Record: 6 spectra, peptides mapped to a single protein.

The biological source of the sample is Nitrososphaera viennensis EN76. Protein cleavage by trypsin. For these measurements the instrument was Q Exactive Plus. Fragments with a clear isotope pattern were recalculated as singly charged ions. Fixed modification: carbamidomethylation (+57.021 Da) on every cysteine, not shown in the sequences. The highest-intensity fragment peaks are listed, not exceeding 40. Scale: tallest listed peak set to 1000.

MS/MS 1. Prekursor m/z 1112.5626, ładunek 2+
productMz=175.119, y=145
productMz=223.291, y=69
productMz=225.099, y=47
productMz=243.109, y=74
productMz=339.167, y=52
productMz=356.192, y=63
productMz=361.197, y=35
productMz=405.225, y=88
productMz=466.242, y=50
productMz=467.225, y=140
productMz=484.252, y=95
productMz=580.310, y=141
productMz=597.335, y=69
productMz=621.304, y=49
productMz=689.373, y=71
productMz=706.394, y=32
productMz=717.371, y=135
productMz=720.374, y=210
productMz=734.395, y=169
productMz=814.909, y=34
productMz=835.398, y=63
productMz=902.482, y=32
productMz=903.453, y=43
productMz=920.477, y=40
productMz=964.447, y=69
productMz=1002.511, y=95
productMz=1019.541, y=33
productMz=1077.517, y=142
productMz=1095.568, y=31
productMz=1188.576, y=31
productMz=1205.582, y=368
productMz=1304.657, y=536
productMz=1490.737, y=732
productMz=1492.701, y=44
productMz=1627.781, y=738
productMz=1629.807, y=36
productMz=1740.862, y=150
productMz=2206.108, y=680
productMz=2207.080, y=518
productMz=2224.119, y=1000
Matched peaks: 175.119 [y1]; 225.099 [b2-H2O]; 243.109 [b2]; 339.167 [b3-NH3]; 356.192 [b3]; 405.225 [y3]; 466.242 [b4-H2O]; 467.225 [b4-NH3]; 484.252 [b4]; 580.310 [b5-NH3]; 597.335 [b5]; 621.304 [y5]; 717.371 [b6-NH3]; 720.374 [y6]; 734.395 [b6]; 835.398 [y7]; 903.453 [b7-NH3]; 920.477 [b7]; 964.447 [y8]; 1002.511 [b8-NH3]; 1019.541 [b8]; 1077.517 [y9]; 1188.576 [y10-NH3]; 1205.582 [y10]; 1304.657 [y11]; 1490.737 [y12]; 1627.781 [y13]; 1740.862 [y14]; 2224.119 [p]
Best hit: QNIQLHWVQLEDVSEVMR
Chance of being right: 99%

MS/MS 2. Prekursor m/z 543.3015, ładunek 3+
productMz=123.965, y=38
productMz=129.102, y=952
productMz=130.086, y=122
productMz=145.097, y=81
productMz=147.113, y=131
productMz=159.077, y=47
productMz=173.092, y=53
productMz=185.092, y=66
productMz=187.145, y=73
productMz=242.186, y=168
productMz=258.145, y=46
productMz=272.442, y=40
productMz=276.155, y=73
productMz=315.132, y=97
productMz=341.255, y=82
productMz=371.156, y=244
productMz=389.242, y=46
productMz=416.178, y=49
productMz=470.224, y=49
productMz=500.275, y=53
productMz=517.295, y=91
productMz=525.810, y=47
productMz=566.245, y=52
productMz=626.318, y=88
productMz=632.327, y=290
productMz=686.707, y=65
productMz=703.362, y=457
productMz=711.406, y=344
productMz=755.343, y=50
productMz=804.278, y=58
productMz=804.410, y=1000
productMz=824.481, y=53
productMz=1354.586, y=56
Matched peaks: 129.102 [y1-H2O]; 130.086 [y1-NH3]; 145.097 [internal TA-CO]; 147.113 [y1]; 173.092 [internal TA]; 185.092 [internal PS]; 242.186 [b2]; 258.145 [y2-H2O]; 276.155 [y2]; 315.132 [internal ADQ]; 341.255 [b3]; 371.156 [internal PSGE]; 389.242 [y3]; 416.178 [internal TADQ]; 500.275 [y4-NH3]; 517.295 [y4]; 632.327 [y5]; 703.362 [y6]; 711.406 [b7]; 804.410 [y7]; 824.481 [b8]
Best hit: IKVPSGEITADQIEK
Chance of being right: 99%

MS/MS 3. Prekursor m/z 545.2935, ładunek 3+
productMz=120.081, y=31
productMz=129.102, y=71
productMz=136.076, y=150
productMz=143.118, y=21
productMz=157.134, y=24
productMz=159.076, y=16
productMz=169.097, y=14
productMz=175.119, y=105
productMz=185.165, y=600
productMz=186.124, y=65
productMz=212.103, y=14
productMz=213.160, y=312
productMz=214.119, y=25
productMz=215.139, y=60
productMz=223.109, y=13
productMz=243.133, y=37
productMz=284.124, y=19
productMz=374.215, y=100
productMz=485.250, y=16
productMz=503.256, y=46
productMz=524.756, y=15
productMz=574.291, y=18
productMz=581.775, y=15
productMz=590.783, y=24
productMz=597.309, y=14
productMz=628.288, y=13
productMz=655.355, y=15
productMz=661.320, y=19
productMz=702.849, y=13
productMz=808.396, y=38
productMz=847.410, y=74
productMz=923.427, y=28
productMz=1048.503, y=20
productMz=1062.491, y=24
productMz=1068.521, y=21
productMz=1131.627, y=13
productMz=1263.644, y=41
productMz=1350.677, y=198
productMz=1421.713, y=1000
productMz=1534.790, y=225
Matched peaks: 120.081 [imm. F]; 159.076 [internal AS]; 175.119 [y1]; 185.165 [a2]; 213.160 [b2]; 374.215 [y4]; 485.250 [y5-H2O]; 503.256 [y5]; 574.291 [y6]; 661.320 [y7]; 702.849 [y14-NH3^2+]; 808.396 [y8]; 923.427 [y9]; 1062.491 [y10-NH3]; 1131.627 [b11]; 1263.644 [y12]; 1350.677 [y13]; 1421.713 [y14]; 1534.790 [y15]
Best hit: VLASAIRDFSAEGAAR
Chance of being right: 99%

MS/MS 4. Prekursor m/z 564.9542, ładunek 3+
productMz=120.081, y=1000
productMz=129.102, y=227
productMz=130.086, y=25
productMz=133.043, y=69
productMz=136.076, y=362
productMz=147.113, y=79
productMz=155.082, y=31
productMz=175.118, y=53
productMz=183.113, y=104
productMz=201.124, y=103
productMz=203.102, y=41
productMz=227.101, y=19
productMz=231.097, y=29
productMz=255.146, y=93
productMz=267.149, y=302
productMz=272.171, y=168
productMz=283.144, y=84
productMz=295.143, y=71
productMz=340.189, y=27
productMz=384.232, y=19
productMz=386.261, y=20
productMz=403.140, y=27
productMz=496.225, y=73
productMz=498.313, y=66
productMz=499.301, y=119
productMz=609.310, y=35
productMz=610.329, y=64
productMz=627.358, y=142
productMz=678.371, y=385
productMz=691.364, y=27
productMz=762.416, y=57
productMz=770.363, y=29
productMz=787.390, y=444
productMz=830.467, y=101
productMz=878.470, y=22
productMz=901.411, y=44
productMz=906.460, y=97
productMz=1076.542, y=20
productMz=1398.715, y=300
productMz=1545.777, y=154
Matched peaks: 120.081 [imm. F]; 133.043 [imm. C(cam)]; 175.118 [y1]; 255.146 [y2-NH3]; 267.149 [a2]; 272.171 [y2]; 295.143 [b2]; 384.232 [internal LRN]; 403.140 [internal CQN]; 499.301 [y4]; 610.329 [y5-NH3]; 627.358 [y5]; 678.371 [b5]; 770.363 [y6-NH3]; 787.390 [y6]; 878.470 [a7]; 901.411 [y7-NH3]; 906.460 [b7]; 1398.715 [y11]; 1545.777 [y12]
Best hit: FFLRNPMCQNLPR
Chance of being right: 99%

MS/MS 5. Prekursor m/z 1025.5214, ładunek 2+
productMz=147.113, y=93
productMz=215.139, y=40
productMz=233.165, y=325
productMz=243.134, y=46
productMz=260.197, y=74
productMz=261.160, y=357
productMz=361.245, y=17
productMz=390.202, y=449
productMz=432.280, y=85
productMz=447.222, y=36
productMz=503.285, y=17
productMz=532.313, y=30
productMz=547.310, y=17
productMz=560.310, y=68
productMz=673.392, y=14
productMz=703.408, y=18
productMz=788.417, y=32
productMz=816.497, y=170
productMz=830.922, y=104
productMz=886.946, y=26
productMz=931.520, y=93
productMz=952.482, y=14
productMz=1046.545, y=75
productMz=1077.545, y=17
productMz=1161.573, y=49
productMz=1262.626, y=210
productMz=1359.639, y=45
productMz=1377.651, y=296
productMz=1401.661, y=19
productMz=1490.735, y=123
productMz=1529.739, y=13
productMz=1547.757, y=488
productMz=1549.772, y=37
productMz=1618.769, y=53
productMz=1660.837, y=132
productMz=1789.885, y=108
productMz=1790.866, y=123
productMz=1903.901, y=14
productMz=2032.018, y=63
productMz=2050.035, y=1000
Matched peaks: 147.113 [y1]; 215.139 [internal TI]; 233.165 [a2]; 243.134 [internal LE]; 260.197 [y2]; 261.160 [b2]; 361.245 [y3]; 390.202 [b3]; 432.280 [y4]; 503.285 [b4]; 532.313 [a5]; 547.310 [y5]; 560.310 [b5]; 673.392 [b6]; 703.408 [y6]; 788.417 [b7]; 816.497 [y7]; 830.922 [y15^2+]; 931.520 [y8]; 1046.545 [y9]; 1161.573 [y10]; 1262.626 [y11]; 1359.639 [y12-H2O]; 1377.651 [y12]; 1490.735 [y13]; 1529.739 [y14-H2O]; 1547.757 [y14]; 1618.769 [b14]; 1660.837 [y15]; 1789.885 [y16]; 2050.035 [p]
Best hit: FLELGLDTDDDLRDATIK
Chance of being right: 99%

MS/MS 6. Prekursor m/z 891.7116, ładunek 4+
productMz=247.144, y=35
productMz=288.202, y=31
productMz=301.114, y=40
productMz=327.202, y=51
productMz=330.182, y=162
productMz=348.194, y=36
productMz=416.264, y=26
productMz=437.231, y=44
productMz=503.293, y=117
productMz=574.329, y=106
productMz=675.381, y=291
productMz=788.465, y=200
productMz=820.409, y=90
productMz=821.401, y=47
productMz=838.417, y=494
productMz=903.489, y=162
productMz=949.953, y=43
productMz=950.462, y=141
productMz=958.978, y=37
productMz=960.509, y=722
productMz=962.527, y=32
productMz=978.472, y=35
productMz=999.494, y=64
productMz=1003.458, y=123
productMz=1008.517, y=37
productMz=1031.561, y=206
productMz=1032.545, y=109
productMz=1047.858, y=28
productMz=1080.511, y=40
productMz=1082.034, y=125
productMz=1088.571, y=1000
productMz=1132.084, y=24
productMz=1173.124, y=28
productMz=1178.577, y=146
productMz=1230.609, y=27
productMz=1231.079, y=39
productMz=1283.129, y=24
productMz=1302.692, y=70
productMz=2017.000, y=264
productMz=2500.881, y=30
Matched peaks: 247.144 [internal VF]; 288.202 [y2]; 301.114 [internal GAGD]; 330.182 [internal FTV-H2O]; 348.194 [internal FTV]; 416.264 [y3]; 437.231 [b3]; 503.293 [y4]; 574.329 [y5]; 675.381 [y6]; 788.465 [y7]; 820.409 [b7-H2O]; 821.401 [b7-NH3]; 838.417 [b7]; 903.489 [y8]; 949.953 [b16-H2O^2+]; 950.462 [b16-NH3^2+]; 958.978 [b16^2+]; 960.509 [y9]; 999.494 [b17-H2O^2+]; 1008.517 [b17^2+]; 1031.561 [y10]; 1082.034 [b18^2+]; 1088.571 [y11]; 1178.577 [y22-NH3^2+]; 1302.692 [y13]
Best hit: WLHSNTVPQKQEGYFTVFVTLGAGDITASQLR
Chance of being right: 99%

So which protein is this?
Putative ferredoxin-dependent sulfite reductase (sir, A0A060HMR1).

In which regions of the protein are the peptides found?
IKVPSGEITADQIEK (78-92), QNIQLHWVQLEDVSEVMR (111-128), FFLRNPMCQNLPR (174-186), WLHSNTVPQKQEGYFTVFVTLGAGDITASQLR (349-380), VLASAIRDFSAEGAAR (381-396), FLELGLDTDDDLRDATIK (463-480).

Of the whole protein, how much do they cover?
They cover 18% of the protein, 112 of its 622 residues.